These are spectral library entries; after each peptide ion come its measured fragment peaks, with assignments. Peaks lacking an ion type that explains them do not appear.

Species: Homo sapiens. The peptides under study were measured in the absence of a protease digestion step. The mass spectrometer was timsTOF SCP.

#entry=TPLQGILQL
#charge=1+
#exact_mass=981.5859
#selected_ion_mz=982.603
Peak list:
299.174;166 "int LQG"
339.206;200 "int PLQ"
396.229;229 "int PLQG"
412.258;210 "a4"
440.253;339 "b4"
479.260;162 "b5-H2O"
497.273;486 "b5"
509.308;169 "int PLQGI"
582.361;756 "a6"
592.343;241 "b6-H2O"
610.358;1000 "b6"
671.409;288 "y6"
695.448;267 "a7"
705.426;199 "b7-H2O"
723.444;792 "b7"
784.494;148 "y7"
833.492;61 "b8-H2O"
851.503;523 "b8"
965.575;139 "prec-NH3"
END
Match probability: 0.99

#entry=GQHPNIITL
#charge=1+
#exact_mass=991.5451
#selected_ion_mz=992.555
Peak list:
323.148;398 "b3"
325.188;322 "int PNI"
438.272;301 "int PNII"
462.246;60 "int HPNI"
534.241;343 "b5"
539.316;182 "int PNIIT"
619.335;386 "a6"
629.307;129 "b6-H2O"
630.301;44 "b6-NH3"
647.327;1000 "b6"
653.392;52 "y6-NH3"
670.416;813 "y6"
732.417;69 "a7"
743.385;76 "b7-NH3"
760.409;665 "b7"
789.463;155 "y7-H2O"
807.479;482 "y7"
843.447;185 "b8-H2O"
861.469;217 "b8"
974.535;206 "prec-H2O"
END
Match probability: 0.99

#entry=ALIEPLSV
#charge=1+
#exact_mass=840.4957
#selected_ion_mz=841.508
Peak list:
243.136;35 "int IE"
318.207;24 "y3"
340.189;52 "int IEP"
397.248;69 "y4-H2O"
399.267;59 "a4"
415.257;1000 "y4"
427.255;192 "b4"
453.274;23 "int LIEP"
496.314;22 "a5"
524.310;116 "b5"
526.287;79 "y5-H2O"
544.300;234 "y5"
609.393;30 "a6"
637.392;156 "b6"
657.390;32 "y6"
706.415;14 "b7-H2O"
724.426;126 "b7"
823.493;37 "prec-H2O"
END
Match probability: 0.85
Runners-up: ALLPELSV [0.15]

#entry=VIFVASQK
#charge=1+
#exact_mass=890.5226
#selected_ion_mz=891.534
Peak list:
275.174;127 "y2"
360.231;1000 "b3"
362.206;758 "y3"
386.208;168 "int VASQ"
431.270;642 "int IFVA"
433.239;992 "y4"
459.296;562 "b4"
530.333;336 "b5"
532.310;406 "y5"
599.357;209 "b6-H2O"
617.364;179 "b6"
679.381;929 "y6"
745.423;184 "b7"
792.465;288 "y7"
873.522;436 "prec-H2O"
874.509;111 "prec-NH3"
END
Match probability: 0.99

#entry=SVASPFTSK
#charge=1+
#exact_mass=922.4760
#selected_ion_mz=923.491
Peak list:
328.165;66 "int PFT-H2O"
335.196;70 "y3"
345.177;50 "b4"
346.177;90 "int PFT"
433.210;60 "int SPFT"
482.260;88 "y4"
562.304;60 "y5-NH3"
571.288;134 "b6-H2O"
579.315;1000 "y5"
589.304;122 "b6"
648.342;104 "y6-H2O"
666.349;544 "y6"
672.323;57 "b7-H2O"
690.344;175 "b7"
737.392;342 "y7"
905.485;631 "prec-H2O"
906.465;113 "prec-NH3"
END
Match probability: 0.99

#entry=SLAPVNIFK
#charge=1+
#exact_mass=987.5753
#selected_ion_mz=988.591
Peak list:
311.175;303 "int PVN"
369.220;96 "b4"
382.209;56 "int APVN"
407.266;69 "y3"
424.254;248 "int PVNI"
468.287;178 "b5"
521.311;284 "y4"
565.296;80 "b6-NH3"
571.328;78 "int PVNIF"
582.328;181 "b6"
678.382;186 "b7-NH3"
695.410;762 "b7"
717.429;1000 "y6"
END
Match probability: 0.99